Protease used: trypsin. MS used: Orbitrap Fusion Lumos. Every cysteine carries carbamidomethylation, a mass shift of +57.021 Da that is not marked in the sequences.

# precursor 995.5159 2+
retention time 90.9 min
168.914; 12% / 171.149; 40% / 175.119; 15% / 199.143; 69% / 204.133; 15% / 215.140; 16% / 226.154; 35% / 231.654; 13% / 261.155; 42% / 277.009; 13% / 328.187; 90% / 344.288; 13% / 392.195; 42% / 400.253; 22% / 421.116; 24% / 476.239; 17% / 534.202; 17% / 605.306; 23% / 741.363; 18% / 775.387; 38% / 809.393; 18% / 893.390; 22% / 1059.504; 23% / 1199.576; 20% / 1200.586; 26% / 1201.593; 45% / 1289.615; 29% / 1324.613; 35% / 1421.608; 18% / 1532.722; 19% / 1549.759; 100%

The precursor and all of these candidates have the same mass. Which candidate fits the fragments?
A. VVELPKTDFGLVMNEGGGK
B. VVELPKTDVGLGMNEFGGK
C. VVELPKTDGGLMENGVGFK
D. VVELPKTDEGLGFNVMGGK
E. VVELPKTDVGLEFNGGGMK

D
Per candidate, the matched b and y ions number 7 for A, 7 for B, 5 for C, 10 for D and 6 for E.

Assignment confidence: near certain, 99%
Fragment matches:
204.133: y2
261.155: y3
392.195: y4
605.306: y6
809.393: y8
1324.613: y13
1549.759: y15
775.387: y15(2+)
199.143: b2
328.187: b3
1532.722: y15-NH3
171.149: a2
226.154: int. PK